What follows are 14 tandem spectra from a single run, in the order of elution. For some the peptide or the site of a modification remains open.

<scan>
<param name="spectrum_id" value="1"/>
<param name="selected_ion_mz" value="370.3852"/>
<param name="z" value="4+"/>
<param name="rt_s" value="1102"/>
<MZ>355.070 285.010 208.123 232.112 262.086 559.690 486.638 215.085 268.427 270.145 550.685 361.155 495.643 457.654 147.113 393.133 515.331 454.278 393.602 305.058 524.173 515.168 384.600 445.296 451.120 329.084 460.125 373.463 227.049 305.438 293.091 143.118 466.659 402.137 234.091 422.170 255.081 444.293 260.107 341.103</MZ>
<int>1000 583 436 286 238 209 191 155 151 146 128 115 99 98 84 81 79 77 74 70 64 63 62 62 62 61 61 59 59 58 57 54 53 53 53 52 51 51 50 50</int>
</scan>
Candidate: TC[+57.0215]VADESAANC[+57.0215]DK and a calcium ion in place of two protons (+37.947 Da), position not fixed by the fragments
Confidence: fairly confident, 90%
Alternative assignments: n/a
Species: Mus musculus
Assigned peaks: [(262.086, "b2"), (559.690, "y10^2+"), (550.685, "y10-18^2+"), (361.155, "b3"), (457.654, "y8-18^2+"), (147.113, "y1"), (524.173, "y9^2+"), (515.168, "y9-18^2+"), (466.659, "y8^2+"), (234.091, "a2"), (422.170, "y3")]

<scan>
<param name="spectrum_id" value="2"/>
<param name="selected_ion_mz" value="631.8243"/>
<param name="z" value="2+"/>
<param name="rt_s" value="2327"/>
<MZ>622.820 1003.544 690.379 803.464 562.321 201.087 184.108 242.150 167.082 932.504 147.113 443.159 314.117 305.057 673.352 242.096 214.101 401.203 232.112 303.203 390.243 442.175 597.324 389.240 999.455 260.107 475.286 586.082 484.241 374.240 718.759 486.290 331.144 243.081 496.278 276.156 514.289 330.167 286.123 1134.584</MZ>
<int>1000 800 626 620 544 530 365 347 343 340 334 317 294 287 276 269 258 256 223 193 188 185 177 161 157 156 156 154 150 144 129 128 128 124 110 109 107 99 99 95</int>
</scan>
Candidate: QMAEIQSTAGVK
Confidence: confident, 99%
Alternative assignments: n/a
Modified residues: none
Calculated monoisotopic mass: 1261.6336 Da
Species: Mus musculus
Assigned peaks: [(622.820, "precursor-18^2+"), (1003.544, "y10"), (690.379, "y7"), (803.464, "y8"), (562.321, "y6"), (201.087, "int. AE"), (242.150, "int. IQ"), (932.504, "y9"), (147.113, "y1"), (443.159, "b4-17"), (314.117, "b3-17"), (673.352, "y7-17"), (242.096, "b2-18"), (232.112, "a2"), (303.203, "y3"), (442.175, "b4-18"), (999.455, "b10-18"), (260.107, "b2"), (475.286, "y5"), (374.240, "y4"), (331.144, "b3"), (243.081, "b2-17"), (1134.584, "y11")]

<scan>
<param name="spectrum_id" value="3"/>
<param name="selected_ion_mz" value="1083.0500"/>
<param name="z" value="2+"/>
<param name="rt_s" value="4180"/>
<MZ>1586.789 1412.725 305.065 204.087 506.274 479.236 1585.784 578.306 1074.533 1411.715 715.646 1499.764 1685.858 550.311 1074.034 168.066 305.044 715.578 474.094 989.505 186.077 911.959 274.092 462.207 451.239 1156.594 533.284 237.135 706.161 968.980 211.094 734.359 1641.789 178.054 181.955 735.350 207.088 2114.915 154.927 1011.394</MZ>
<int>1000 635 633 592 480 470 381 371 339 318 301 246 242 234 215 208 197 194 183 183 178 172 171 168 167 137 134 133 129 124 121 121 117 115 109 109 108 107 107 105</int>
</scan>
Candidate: NLNHVSSPSASYTLSVPYAR via the M+2 peak
Confidence: fairly confident, 90%
Alternative assignments: n/a
Modified residues: none
Calculated monoisotopic mass: 2162.0756 Da
Species: Mus musculus
Assigned peaks: [(1586.789, "y15 13C"), (1412.725, "y13 13C"), (506.274, "y4"), (479.236, "b4"), (1585.784, "y15"), (578.306, "b5"), (1411.715, "y13"), (550.311, "a5"), (462.207, "b4-17"), (451.239, "a4"), (1156.594, "y10"), (734.359, "b7-18"), (735.350, "b7-17")]

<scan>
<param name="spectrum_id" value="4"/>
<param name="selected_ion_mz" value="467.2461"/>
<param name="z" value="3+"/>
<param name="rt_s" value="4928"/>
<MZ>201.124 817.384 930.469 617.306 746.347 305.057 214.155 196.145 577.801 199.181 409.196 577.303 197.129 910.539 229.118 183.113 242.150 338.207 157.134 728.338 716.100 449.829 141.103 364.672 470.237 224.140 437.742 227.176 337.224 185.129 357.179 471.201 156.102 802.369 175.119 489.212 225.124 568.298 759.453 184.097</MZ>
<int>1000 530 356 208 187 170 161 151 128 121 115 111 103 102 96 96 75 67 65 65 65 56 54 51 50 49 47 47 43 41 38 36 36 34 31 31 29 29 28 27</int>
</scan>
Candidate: DLQILAEFH[+57.0215]EK
Confidence: tentative, 60%
Alternative assignments: DLQILAEFHE[+57.0215]K - doubtful, 10%; something else - doubtful, 30%
The doubt is over which residue is modified.
Assigned peaks under the best match: [(201.124, "a2"), (817.384, "y6"), (930.469, "y7"), (617.306, "y4"), (746.347, "y5"), (214.155, "int. LQ-28"), (577.801, "y9-17^2+"), (199.181, "int. IL-28"), (409.196, "y6^2+"), (577.303, "y9-18^2+"), (229.118, "b2"), (242.150, "int. LQ"), (157.134, "int. LA-28"), (728.338, "y5-18"), (364.672, "y5-18^2+"), (470.237, "y3"), (227.176, "int. IL"), (185.129, "int. LA"), (357.179, "b3"), (471.201, "int. EFH[+57.0215]")]

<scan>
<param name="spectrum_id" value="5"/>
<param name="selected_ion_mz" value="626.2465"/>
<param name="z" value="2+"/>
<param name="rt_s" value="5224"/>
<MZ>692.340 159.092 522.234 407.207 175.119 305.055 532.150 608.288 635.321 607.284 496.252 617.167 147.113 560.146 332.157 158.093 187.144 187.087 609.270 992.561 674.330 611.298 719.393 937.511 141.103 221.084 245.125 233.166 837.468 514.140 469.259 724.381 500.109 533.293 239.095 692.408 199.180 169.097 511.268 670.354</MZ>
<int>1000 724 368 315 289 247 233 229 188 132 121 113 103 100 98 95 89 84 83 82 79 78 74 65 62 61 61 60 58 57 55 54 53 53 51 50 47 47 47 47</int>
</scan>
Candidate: C[+39.9949]DDWGLDTMR
Confidence: leaning, 65%
Alternative assignments: something else - doubtful, 35%
Assigned peaks: [(692.340, "y6"), (159.092, "Imm-W"), (522.234, "y4"), (407.207, "y3"), (175.119, "y1"), (532.150, "a4"), (635.321, "y5"), (617.167, "b5"), (560.146, "b4"), (158.093, "y1-17"), (674.330, "y6-18")]

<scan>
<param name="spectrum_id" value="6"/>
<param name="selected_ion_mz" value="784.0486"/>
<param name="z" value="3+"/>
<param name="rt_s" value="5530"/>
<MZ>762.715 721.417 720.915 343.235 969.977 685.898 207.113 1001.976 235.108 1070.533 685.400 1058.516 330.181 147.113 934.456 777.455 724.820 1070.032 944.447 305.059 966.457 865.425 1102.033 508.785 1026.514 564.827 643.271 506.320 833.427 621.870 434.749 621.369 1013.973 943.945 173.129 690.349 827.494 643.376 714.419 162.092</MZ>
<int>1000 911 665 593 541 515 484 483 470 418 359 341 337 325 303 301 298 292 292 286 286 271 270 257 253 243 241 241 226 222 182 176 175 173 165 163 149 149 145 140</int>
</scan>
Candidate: unassigned

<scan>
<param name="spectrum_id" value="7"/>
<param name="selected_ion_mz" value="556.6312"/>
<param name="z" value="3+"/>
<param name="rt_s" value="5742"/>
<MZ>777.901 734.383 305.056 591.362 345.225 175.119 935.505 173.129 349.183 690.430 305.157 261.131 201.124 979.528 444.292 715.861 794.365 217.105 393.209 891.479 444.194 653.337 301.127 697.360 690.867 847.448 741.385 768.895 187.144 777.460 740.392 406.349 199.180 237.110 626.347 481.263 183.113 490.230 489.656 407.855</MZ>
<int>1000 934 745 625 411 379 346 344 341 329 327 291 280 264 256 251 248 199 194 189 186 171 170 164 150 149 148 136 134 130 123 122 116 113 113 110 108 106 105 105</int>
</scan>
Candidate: LSSEQLNPSVFVGLR with a sodium ion in place of a proton (+21.982 Da) (unlocalised)
Confidence: fairly confident, 90%
Alternative assignments: n/a
Species: Mus musculus
Assigned peaks: [(777.901, "y14^2+"), (734.383, "y13^2+"), (591.362, "y5"), (345.225, "y3"), (175.119, "y1"), (173.129, "a2"), (690.430, "y6"), (201.124, "b2"), (444.292, "y4"), (794.365, "b7"), (690.867, "y12^2+"), (768.895, "y14-18^2+"), (777.460, "y7"), (183.113, "b2-18")]

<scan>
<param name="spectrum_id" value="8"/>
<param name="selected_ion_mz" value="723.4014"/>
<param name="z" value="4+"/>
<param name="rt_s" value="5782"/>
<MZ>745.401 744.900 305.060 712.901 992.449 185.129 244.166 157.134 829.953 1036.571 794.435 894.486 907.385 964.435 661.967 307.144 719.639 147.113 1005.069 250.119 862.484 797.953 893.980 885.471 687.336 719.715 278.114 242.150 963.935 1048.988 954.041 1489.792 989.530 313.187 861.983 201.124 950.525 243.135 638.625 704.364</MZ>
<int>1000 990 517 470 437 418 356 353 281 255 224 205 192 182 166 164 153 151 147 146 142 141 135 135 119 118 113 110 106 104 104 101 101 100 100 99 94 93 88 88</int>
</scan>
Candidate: LALENYITALQAVPPRPHHVFNM[+15.9949]LK via the M+2 peak
Confidence: leaning, 80%
Alternative assignments: something else - doubtful, 20%
Assigned peaks: [(745.401, "y12^2+ 13C"), (744.900, "y12^2+"), (712.901, "y12-64^2+"), (185.129, "b2"), (157.134, "a2"), (829.953, "y14^2+"), (1036.571, "y18^2+"), (794.435, "y13^2+"), (894.486, "y15^2+ 13C"), (147.113, "y1"), (862.484, "y15-64^2+ 13C"), (797.953, "y14-64^2+"), (893.980, "y15^2+"), (885.471, "y15-17^2+"), (687.336, "b6-17"), (989.530, "b9"), (313.187, "int. ALQ"), (861.983, "y15-64^2+"), (950.525, "y16^2+"), (704.364, "b6")]

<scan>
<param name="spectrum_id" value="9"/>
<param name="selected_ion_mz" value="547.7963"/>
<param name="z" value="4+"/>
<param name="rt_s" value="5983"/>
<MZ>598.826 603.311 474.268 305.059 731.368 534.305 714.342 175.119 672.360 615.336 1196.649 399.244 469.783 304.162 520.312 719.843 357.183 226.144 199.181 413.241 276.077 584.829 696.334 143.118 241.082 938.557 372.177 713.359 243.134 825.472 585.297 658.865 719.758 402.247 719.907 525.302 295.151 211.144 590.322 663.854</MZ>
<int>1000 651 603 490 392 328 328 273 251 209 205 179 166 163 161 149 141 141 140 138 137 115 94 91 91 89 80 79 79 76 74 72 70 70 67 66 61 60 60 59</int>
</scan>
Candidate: LLNHHPLLEEFLQEGLER via the M+1 peak
Confidence: confident, 99%
Alternative assignments: n/a
Modified residues: none
Calculated monoisotopic mass: 2186.1484 Da
Species: Mus musculus
Assigned peaks: [(598.826, "b10^2+"), (603.311, "y5"), (474.268, "y4"), (731.368, "y6"), (534.305, "b9^2+"), (714.342, "y6-17"), (175.119, "y1"), (672.360, "b11^2+"), (615.336, "b5"), (1196.649, "b10"), (469.783, "b8^2+"), (304.162, "y2"), (357.183, "y6-18^2+"), (199.181, "a2"), (413.241, "b7^2+"), (938.557, "b8"), (372.177, "int. HHP"), (713.359, "y6-18"), (243.134, "int. LE"), (825.472, "b7"), (585.297, "y5-18"), (525.302, "b9-18^2+"), (211.144, "int. PL")]

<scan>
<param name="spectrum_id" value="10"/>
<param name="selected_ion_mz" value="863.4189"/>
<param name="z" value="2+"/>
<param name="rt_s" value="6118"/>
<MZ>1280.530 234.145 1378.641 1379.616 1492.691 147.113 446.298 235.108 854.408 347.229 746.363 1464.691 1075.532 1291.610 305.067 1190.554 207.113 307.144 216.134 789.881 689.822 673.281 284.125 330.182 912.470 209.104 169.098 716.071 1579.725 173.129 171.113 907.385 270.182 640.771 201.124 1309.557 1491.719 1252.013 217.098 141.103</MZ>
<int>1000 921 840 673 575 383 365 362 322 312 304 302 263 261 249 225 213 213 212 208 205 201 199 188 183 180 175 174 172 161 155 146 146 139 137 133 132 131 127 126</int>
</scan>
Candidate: FSISTDYSLEDVLSK with a sodium ion in place of a proton (+21.982 Da); the site is not settled
Confidence: fairly confident, 90%
Alternative assignments: n/a
Species: Mus musculus
Assigned peaks: [(1280.530, "b11"), (234.145, "y2"), (1378.641, "y12"), (1379.616, "b12"), (1492.691, "b13"), (147.113, "y1"), (446.298, "y4"), (235.108, "b2"), (854.408, "precursor-18^2+"), (347.229, "y3"), (746.363, "y13^2+"), (1464.691, "a13"), (1075.532, "y9"), (1291.610, "y11"), (1190.554, "y10"), (207.113, "a2"), (216.134, "y2-18"), (789.881, "y14^2+"), (689.822, "y12^2+"), (330.182, "b3-18"), (912.470, "y8"), (1579.725, "b14"), (173.129, "int. SI-28"), (201.124, "int. SI"), (1491.719, "y13"), (217.098, "b2-18")]

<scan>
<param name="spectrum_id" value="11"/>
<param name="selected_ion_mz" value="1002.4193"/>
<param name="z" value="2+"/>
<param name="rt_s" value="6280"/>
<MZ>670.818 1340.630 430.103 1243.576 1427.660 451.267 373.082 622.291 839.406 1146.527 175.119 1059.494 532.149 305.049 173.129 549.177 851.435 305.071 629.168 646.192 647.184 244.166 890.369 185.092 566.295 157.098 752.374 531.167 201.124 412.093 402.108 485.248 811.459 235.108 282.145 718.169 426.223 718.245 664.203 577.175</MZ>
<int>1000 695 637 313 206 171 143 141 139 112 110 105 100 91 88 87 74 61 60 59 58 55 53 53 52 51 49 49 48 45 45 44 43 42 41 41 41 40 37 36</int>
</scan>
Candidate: C[+39.9949]DNGFSPPSGYSWDYLR
Confidence: leaning, 70%
Alternative assignments: something else - doubtful, 30%
Assigned peaks: [(670.818, "y11^2+"), (1340.630, "y11"), (430.103, "b4"), (1243.576, "y10"), (1427.660, "y12"), (451.267, "y3"), (373.082, "b3"), (622.291, "y10^2+"), (839.406, "y6"), (1146.527, "y9"), (175.119, "y1"), (1059.494, "y8"), (549.177, "a5"), (646.192, "b6-18"), (647.184, "b6-17"), (185.092, "int. SP"), (566.295, "y4"), (157.098, "int. SP-28"), (752.374, "y5"), (412.093, "b4-18"), (402.108, "a4"), (235.108, "int. FS"), (282.145, "int. SPP"), (664.203, "b6"), (577.175, "b5")]

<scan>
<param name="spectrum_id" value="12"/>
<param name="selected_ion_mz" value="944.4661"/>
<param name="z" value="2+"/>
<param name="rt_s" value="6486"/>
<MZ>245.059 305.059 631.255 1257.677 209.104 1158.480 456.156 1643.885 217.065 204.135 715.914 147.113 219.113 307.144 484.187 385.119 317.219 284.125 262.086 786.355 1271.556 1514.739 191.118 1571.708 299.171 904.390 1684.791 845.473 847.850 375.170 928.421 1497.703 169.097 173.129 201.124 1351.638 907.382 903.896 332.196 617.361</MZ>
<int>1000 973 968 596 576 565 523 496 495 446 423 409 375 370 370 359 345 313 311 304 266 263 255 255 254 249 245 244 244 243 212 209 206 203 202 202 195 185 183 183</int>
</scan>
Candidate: M[+15.9949]D[-18.0106]PAAFPSLDDITQALGK
Confidence: fairly confident, 90%
Alternative assignments: n/a
Modified residues: oxidation on M1 and dehydration on D2
Calculated monoisotopic mass: 1886.9084 Da
Species: Mus musculus
Assigned peaks: [(245.059, "b2"), (631.255, "b6"), (1257.677, "y12"), (1158.480, "b11"), (217.065, "a2"), (204.135, "y2"), (147.113, "y1"), (219.113, "int. AF"), (484.187, "b5"), (317.219, "y3"), (1271.556, "b12"), (191.118, "int. AF-28"), (1571.708, "b15"), (1684.791, "b16"), (845.473, "y8"), (928.421, "b9"), (169.097, "int. PA"), (173.129, "int. SL-28"), (201.124, "int. SL"), (617.361, "y6")]

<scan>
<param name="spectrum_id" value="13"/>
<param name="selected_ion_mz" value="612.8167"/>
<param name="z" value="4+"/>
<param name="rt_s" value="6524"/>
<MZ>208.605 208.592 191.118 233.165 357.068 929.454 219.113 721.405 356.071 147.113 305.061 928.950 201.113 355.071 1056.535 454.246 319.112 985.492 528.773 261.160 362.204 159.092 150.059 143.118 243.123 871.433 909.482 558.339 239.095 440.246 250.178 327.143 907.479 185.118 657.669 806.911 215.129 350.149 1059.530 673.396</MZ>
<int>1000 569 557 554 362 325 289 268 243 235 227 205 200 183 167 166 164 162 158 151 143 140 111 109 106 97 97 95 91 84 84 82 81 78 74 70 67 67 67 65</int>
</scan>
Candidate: AFIFIDESHITH[+57.0215]AFTWLSQK
Confidence: doubtful, 20%
Alternative assignments: AFIFIDESH[+57.0215]ITHAFTWLSQK - doubtful, 15%; something else - leaning, 65%
The doubt is over which residue is modified.
Assigned peaks under the best match: [(191.118, "a2"), (929.454, "y15^2+ 13C"), (219.113, "b2"), (147.113, "y1"), (928.950, "y15^2+"), (985.492, "y16^2+"), (362.204, "y3"), (159.092, "Imm-W"), (871.433, "y14^2+"), (909.482, "y7"), (806.911, "y13^2+")]

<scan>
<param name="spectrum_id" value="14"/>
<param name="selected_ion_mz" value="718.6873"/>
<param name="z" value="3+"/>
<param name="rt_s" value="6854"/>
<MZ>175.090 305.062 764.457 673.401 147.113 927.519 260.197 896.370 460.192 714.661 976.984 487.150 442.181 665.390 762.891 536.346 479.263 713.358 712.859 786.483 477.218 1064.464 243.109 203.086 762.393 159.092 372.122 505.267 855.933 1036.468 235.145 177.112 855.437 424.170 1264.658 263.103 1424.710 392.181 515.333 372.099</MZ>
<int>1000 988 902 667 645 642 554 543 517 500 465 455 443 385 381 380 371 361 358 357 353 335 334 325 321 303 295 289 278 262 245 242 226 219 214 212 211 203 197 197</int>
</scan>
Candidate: unidentified

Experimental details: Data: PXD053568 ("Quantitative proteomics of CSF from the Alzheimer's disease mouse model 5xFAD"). This sample is of Mus musculus origin. The study tests how amyloid pathology in the 5xFAD Alzheimer's disease mouse model changes the cerebrospinal fluid proteome, using an improved CSF collection method. CSF from 7-month-old 5xFAD mice and wild-type littermates (n = 5 each) was analysed by label-free LC-MS/MS with both data-dependent and data-independent acquisition. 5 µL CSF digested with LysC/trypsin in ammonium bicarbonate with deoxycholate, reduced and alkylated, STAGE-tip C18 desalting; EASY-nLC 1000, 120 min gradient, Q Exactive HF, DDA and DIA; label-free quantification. The sample: material: cerebrospinal fluid. The enzyme used for digestion was trypsin. Fragmentation: HCD; instrument: Q Exactive HF.